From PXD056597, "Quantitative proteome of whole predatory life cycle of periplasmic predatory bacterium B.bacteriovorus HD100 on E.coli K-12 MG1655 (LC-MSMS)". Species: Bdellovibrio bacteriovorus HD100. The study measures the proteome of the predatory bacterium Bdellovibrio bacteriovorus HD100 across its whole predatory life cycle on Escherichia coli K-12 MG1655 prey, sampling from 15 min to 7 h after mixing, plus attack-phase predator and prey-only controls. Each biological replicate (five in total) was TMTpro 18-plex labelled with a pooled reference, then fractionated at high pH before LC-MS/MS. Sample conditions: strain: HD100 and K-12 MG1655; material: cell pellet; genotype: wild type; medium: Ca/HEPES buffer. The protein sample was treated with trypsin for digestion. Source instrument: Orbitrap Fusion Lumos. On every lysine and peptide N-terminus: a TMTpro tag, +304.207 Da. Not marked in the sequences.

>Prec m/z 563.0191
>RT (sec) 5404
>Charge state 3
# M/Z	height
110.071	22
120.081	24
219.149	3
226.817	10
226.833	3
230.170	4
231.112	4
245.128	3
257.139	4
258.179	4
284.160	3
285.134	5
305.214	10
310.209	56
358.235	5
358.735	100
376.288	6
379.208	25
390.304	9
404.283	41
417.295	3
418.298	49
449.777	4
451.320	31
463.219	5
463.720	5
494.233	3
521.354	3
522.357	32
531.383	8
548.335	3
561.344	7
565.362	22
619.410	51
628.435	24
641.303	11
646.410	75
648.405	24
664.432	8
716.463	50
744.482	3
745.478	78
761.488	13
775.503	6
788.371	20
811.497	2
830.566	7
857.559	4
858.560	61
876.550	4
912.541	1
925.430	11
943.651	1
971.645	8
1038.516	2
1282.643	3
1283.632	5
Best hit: IPIFTFVNK
Chance of being right: 99%
Modifications: only the fixed ones
Elemental formula: C70[13C]14H133N13[15N]4O18
Theoretical neutral mass: 1686.0366 Da
Mass error: -0.6 ppm
Share of listed intensity explained: 20%
Bond coverage: 7 of 8
Neutral mass: 1686.035 Da
Ion assignments:
m/z 120.081: immonium F
m/z 305.214: whole tag
m/z 390.304: a1
m/z 418.298: b1
m/z 451.320: y1
m/z 548.335: y2-17
m/z 565.362: y2
m/z 628.435: b3
m/z 664.432: y3
m/z 775.503: b4
m/z 811.497: y4
m/z 876.550: b5
m/z 912.541: y5
Probable co-eluting peptide: ILDVLIPPAK (3+, m/z 563.04): y2 522.357, b2 531.383, y3 619.410, b3 646.410, y4 716.463, b4 745.478, b5 858.560, b6 971.645